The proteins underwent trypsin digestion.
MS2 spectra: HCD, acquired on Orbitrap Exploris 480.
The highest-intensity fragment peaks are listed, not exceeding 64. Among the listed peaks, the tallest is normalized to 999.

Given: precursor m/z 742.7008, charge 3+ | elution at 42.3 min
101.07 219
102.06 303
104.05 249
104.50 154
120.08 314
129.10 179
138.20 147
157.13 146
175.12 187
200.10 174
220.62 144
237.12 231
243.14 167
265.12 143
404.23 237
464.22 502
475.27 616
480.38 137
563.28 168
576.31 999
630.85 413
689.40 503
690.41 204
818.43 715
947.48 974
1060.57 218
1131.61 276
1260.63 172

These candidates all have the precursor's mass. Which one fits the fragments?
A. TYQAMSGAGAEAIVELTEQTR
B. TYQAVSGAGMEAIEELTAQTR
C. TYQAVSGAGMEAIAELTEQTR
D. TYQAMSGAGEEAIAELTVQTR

B = TYQAVSGAGMEAIEELTAQTR. The matched b and y ions number 4 for A, 13 for B, 9 for C and 4 for D.

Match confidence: 99%
Fragment matches: 576.31 y5, 947.48 y8, 818.43 y7, 475.27 y4, 689.40 y6, 464.22 b4, 102.06 immonium E, 1131.61 y10, 104.05 immonium M, 404.23 y3, 237.12 a2, 101.07 immonium Q, 1060.57 y9, 175.12 y1, 200.10 int. QA, 1260.63 y11, 563.28 b5, 243.14 int. IE, 265.12 b2